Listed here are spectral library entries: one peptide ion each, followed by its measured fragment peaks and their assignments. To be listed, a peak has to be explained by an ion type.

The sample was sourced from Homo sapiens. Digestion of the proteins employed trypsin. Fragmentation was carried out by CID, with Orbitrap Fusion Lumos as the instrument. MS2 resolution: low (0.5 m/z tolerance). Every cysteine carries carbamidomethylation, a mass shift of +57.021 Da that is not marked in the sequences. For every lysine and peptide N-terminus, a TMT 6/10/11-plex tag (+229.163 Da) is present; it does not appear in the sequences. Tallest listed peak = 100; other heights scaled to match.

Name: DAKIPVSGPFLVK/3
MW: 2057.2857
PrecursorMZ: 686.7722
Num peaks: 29
345.1 6 b1+
376.1 26 y1+
387.1 21 b3++
443.7 65 b4++
475.3 39 y2+
476.2 5 y2+ M+1
492.1 12 b5++
541.8 100 b6++
576.4 11 b7-H2O++
585.3 36 b7++
586.8 20 y9++
588.4 27 y3+
613.6 44 b8++
735.7 33 b10++
773.4 6 b3+
792.4 44 b11++
822.1 6 y11++
832.4 37 y5+
833.5 6 y5+ M+1
841.7 18 b12++
857.5 24 y12++
886.3 17 b4+
889.4 23 y6+
890.4 5 y6+ M+1
976.5 48 y7+
977.5 15 y7+ M+1
1172.5 39 y9+
1173.5 17 y9+ M+1
1226.5 8 b8+
Chance of being right: 99%